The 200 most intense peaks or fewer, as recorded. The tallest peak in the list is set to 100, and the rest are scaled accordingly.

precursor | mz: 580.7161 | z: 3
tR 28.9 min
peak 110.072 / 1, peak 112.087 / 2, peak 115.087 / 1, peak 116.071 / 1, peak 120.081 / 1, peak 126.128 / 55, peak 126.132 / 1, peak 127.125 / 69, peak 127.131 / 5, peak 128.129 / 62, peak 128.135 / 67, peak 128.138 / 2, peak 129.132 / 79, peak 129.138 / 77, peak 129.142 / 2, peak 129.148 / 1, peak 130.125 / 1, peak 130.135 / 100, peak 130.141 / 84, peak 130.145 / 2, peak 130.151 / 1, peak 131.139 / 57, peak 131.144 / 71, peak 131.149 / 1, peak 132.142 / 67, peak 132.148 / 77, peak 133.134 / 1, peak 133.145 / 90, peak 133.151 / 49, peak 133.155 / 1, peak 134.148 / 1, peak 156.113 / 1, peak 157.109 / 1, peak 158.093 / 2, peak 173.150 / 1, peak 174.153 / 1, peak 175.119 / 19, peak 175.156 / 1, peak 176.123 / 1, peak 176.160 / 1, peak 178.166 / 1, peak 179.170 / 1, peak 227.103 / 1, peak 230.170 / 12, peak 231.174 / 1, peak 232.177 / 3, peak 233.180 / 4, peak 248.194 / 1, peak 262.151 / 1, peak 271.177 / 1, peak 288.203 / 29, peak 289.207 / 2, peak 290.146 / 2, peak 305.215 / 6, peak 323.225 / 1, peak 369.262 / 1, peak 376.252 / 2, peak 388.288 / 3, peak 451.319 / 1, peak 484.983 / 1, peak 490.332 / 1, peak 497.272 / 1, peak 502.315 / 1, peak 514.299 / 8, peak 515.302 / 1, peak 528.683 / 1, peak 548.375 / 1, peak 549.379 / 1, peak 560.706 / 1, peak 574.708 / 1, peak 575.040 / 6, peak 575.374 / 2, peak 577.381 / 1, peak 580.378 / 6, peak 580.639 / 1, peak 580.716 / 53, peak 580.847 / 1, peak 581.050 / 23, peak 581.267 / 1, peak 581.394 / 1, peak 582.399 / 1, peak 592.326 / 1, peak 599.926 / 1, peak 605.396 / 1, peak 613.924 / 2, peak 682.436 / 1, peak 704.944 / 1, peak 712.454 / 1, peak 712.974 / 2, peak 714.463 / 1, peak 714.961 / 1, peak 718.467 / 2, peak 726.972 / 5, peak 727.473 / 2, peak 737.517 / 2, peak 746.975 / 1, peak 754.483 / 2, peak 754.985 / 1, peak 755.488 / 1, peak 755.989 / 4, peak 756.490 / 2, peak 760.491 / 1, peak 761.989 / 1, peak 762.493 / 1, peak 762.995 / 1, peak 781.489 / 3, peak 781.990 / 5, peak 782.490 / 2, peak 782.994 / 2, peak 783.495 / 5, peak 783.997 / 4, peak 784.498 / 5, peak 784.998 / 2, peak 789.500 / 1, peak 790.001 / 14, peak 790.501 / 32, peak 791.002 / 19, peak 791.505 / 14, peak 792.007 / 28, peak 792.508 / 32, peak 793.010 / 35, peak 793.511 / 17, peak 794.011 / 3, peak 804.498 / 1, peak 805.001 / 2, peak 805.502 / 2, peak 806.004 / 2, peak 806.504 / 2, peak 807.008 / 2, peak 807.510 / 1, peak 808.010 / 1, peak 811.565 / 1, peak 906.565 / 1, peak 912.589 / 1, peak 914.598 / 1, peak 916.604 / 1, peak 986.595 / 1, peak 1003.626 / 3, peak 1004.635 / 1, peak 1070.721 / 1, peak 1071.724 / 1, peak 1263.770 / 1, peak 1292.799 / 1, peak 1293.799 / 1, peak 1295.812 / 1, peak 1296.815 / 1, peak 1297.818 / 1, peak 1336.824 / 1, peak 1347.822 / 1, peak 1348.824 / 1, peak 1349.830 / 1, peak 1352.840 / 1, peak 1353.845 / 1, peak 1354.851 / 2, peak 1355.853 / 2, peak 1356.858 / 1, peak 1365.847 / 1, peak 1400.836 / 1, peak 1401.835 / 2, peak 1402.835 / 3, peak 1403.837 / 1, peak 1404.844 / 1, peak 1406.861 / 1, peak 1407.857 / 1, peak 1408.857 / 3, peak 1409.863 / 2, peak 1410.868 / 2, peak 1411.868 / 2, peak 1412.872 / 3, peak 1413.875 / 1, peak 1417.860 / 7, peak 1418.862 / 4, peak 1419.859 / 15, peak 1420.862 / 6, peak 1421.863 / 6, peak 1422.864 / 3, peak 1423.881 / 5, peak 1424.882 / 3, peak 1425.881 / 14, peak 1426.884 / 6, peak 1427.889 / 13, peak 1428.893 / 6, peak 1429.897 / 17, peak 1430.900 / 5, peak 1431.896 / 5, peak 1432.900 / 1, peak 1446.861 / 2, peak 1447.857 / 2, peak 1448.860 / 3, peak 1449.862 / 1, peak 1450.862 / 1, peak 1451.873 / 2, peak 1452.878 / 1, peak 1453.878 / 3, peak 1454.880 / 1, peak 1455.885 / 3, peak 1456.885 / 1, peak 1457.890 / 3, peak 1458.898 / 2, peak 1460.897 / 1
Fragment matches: y1 175.119, y2 288.203, y4 514.299, y6 1003.626, y6 2+ 502.315, b1 737.517, b1 2+ 369.262, b3 2+ 613.924, b5 2+ 726.972, y1-H2O 157.109, y1-NH3 158.093, y2-NH3 271.177, y4-NH3 497.272, y6-NH3 986.595, p-H2O 3+ 574.708, p-NH3 3+ 575.040, p 3+ 580.716, immonium R-NH3 112.087, tag ion 305.215, reporter ion 126.128, reporter ion 126.132, reporter ion 127.125, reporter ion 127.131, reporter ion 128.129, reporter ion 128.135, reporter ion 128.138, reporter ion 129.132, reporter ion 129.138, reporter ion 129.142, reporter ion 130.135, reporter ion 130.141, reporter ion 130.145, reporter ion 131.139, reporter ion 131.144, reporter ion 131.149, reporter ion 132.142, reporter ion 132.148, reporter ion 133.145, reporter ion 133.151, reporter ion 133.155, reporter ion 134.148, y1 iso1 176.123, y2 iso1 289.207, y4 iso1 515.302, p-NH3 3+ iso1 575.374, p 3+ iso1 581.050, b5 2+ iso1 727.473, y6 iso1 1004.635
Candidate: [+304.2071]-K[+304.2071]GK[+304.2071]PELR
Match probability: 80%
Other candidates: none close

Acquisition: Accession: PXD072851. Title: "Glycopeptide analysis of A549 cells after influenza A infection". Recorded for this sample: organism: Homo sapiens; influenza A virus; strain: A549; material: cells; fraction: F14. Digestion protease: trypsin. These are HCD spectra.